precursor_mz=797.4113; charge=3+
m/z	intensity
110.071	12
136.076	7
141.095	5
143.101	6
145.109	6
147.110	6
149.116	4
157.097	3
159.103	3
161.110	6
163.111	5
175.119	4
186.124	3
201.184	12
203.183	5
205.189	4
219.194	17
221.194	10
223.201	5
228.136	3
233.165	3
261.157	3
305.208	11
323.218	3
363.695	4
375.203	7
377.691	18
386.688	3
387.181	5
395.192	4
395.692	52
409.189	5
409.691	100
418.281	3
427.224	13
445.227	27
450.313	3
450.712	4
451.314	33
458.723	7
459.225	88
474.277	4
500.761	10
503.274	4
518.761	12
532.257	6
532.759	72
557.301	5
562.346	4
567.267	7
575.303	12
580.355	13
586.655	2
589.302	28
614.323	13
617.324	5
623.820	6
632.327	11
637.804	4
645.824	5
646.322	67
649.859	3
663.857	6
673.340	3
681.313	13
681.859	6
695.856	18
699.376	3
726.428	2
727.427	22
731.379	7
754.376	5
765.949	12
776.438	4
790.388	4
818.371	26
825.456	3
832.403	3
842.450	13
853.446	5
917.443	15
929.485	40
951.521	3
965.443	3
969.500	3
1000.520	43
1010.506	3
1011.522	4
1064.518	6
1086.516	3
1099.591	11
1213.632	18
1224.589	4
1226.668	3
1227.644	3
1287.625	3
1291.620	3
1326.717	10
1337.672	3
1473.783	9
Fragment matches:
b4^2 409.691
b5^2 459.225
b6^2 532.759
b8^2 646.322
y6 1000.520
y5 929.485
y1 451.314
b7^2 589.302
b4 818.371
y3 727.427
y8 1213.632
b9^2 695.856
b5 917.443
b3 681.313
y2 580.355
y4 842.450
immonium H 110.071
y7 1099.591
y6^2 500.761
y9 1326.717
y10 1473.783
b2 567.267
internal FIN 375.203
b10^2 731.379
b6 1064.518
y9^2 663.857
b5-CH4SO 853.446
b4-CH4SO 754.376
b5-NH3^2 450.712
b2-CH4SO 503.274
y2-H2O 562.346
b8-NH3^2 637.804
b8-CH4SO 1227.644
b12^2 832.403
internal FI-CO 233.165
internal FI 261.157
Proposed sequence: (+304.21)-M(+15.99)DNHVFINVASDFEK(+304.21) - almost certain, 99%
Modifications: an iTRAQ 8-plex tag on the N-terminus, oxidation on M1 and an iTRAQ 8-plex tag on K15 | Formula: C92[13C]14H164N26[15N]2O32S | Precursor mass error: -3.2 ppm | Intensity explained: 63% | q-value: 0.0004 | From protein: Biotin carboxylase (ACC2, B7GEB5) | Protein positions: 1395-1409 | Organism: Phaeodactylum tricornutum | Neutral mass: 2389.212 Da

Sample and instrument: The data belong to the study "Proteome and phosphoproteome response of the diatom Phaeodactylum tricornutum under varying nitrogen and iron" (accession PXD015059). Origin (species): Phaeodactylum tricornutum. Sample conditions: material: cells. Digestion of the proteins employed trypsin. Instrument | LTQ Orbitrap Velos.